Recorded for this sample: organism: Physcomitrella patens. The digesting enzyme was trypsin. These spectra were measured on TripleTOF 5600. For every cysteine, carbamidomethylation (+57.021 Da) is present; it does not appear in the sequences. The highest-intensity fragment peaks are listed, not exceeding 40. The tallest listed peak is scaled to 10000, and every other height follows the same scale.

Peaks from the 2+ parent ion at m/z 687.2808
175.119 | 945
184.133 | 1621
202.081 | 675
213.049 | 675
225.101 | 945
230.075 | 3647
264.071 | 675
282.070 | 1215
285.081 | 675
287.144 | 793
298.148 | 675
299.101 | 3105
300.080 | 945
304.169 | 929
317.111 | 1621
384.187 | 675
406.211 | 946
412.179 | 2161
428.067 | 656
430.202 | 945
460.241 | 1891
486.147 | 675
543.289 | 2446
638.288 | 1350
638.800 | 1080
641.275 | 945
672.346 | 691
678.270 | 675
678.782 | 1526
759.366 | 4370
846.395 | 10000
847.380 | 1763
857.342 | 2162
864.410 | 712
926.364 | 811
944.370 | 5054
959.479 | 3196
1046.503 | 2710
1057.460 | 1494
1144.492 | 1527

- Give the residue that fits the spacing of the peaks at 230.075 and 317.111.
  Difference 87.036, in line with serine (S) (residue mass 87.032).

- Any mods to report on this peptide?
  Yes. Mods: phosphorylation on S9.

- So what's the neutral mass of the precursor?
  1372.547 Da, found by subtracting 1.00728 from the m/z and multiplying the difference by 2.

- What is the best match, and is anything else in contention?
  1) NDSLSSEGS(ph)LER: secure, 99%

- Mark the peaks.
  y1 = 175.12 | a2 = 202.08 | b2-NH3 = 213.05 | b2 = 230.08 | b3-H2O = 299.10 | b3-NH3 = 300.08 | b3 = 317.11 | b4-H2O = 412.18 | y5-H3PO4 = 543.29 | parent-H3PO4(2+) = 638.29 | y5 = 641.28 | parent-H2O(2+) = 678.27 | parent-NH3(2+) = 678.78 | y7-H3PO4 = 759.37 | y8-H3PO4 = 846.40 | y7 = 857.34 | y8-H2O = 926.36 | y8 = 944.37 | y9-H3PO4 = 959.48 | y10-H3PO4 = 1046.50 | y9 = 1057.46 | y10 = 1144.49

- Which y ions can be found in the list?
  y1, y5, y7, y8, y9 and y10.

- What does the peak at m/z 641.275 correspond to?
  The signal at m/z 641.275 is annotated y5: the last 5 residues (GSLER), charge 1+.

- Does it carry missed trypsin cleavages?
  None were missed.